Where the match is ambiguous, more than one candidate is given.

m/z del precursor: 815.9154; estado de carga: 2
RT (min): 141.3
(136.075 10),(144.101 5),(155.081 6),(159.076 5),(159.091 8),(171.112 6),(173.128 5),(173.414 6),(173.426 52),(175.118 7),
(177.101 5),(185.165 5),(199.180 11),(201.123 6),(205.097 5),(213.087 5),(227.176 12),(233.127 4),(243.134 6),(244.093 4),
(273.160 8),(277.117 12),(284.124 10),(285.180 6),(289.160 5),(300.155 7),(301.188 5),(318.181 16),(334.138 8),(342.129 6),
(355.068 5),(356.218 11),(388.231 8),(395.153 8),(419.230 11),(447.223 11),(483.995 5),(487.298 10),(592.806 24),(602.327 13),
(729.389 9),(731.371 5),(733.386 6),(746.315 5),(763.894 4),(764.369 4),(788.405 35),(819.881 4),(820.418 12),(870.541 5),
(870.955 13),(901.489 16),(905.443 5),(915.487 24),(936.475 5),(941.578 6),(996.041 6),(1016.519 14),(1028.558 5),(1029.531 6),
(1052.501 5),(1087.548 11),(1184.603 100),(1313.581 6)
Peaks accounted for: 175.12: y(1), 289.16: y(2), 388.23: y(3), 487.30: y(4), 602.33: y(5), 788.41: y(6), 901.49: y(7), 1016.52: y(8), 1087.55: y(9), 1184.60: y(10), 592.81: y(10)²⁺, 171.11: b(2), 318.18: b(3), 447.22: b(4), 419.23: a(4), 177.10: internal GF-CO, 205.10: internal GF, 277.12: internal FE, 284.12: internal PAD, 300.16: internal ADI, 334.14: internal GFE, 159.09: imm(W)
Shortlist:
* LGFEPADIWDVVNR, probability 99%
Mods: none
Elemental formula: C75H111N19O22
Calculated mass: 1629.8151 Da
Mass error: +0.7 ppm
Cleavages seen: 12 of 13
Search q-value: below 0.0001
Taxon: [Clostridium] asparagiforme

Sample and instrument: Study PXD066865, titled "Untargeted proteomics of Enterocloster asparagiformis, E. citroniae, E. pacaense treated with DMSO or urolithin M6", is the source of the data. Conditions of this sample: material: cell lysate; treatment: vehicle (DMSO); time: 4 h. The proteins underwent trypsin digestion. Spectrometer: Orbitrap Fusion.